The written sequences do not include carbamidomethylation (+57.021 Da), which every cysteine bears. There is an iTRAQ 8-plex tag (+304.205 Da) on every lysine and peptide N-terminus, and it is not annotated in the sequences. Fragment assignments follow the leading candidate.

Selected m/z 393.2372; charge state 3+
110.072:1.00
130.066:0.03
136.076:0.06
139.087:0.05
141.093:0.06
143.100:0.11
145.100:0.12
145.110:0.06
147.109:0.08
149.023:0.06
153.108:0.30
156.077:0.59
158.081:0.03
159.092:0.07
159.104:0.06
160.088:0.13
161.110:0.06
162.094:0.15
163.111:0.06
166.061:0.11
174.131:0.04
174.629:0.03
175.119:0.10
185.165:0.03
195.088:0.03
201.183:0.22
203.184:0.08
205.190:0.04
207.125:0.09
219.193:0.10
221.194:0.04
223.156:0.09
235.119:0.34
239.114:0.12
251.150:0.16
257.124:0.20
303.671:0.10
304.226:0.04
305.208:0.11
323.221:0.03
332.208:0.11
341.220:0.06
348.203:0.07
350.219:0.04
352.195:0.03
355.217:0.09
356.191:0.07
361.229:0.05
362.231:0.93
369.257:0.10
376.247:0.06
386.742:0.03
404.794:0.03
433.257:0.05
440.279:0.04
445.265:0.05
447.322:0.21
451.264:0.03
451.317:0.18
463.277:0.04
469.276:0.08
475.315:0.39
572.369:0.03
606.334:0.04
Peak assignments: 156.077 [y_1+ +H], 257.124 [y_2+ +T], 356.191 [y_3+ +V], 469.276 [y_4+ +L], 606.334 [y_5+ +H], 303.671 [y_5++], 352.195 [y_6++ +P], 362.231 [b_1+ +G], 475.315 [b_2+ +I], 572.369 [b_3+ +P], 355.217 [b_4++ +H], 239.114 [y_2-H2O+], 451.264 [y_4-H2O+], 447.322 [a_2+], 207.125 [internal PH-CO], 223.156 [internal HL-CO], 235.119 [internal PH], 251.150 [internal HL], 348.203 [internal IPH], 350.219 [internal HLV], 110.072 [imm H]
Assignment: GIPHLVTH
Probability: 99%
PTMs: only the fixed ones | Monoisotopic mass: 1176.6922 Da | Share of listed intensity explained: 59% | Backbone bonds with an ion: 7 of 7 | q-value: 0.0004

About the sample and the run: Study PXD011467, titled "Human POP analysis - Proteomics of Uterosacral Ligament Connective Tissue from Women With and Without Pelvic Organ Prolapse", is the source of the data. The sample was taken from Homo sapiens. Experimental condition: material: uterosacral ligament connective tissue. The digesting enzyme was trypsin. Data acquired on Q Exactive.